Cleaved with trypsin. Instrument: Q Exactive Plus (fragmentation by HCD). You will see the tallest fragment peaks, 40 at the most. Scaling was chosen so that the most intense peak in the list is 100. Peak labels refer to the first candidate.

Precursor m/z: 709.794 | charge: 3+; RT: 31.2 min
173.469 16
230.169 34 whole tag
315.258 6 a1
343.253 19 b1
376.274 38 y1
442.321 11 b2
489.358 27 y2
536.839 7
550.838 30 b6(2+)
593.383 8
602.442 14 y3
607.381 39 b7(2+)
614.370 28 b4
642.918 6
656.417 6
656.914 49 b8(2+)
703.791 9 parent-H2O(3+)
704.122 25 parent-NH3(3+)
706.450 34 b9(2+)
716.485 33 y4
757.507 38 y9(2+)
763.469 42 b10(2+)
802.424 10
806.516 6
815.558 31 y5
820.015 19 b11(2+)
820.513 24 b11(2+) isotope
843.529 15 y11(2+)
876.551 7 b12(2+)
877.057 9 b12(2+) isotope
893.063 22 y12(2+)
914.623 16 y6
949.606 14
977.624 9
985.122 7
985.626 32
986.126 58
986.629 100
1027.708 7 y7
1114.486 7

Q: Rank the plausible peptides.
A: [+229.1629]-LVGDK[+229.1629]EIVVNLIK[+229.1629] (prob. 0.99)

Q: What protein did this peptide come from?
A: Fatty acid synthase subunit beta (CTHT_0037750, G0S867, Chaetomium thermophilum), residues 1236 to 1248.

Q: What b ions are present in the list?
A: b1, b2, b4, b6, b7, b8, b9, b10, b11 and b12.

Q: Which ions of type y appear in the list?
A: y1, y2, y3, y4, y5, y6, y7, y9, y11 and y12.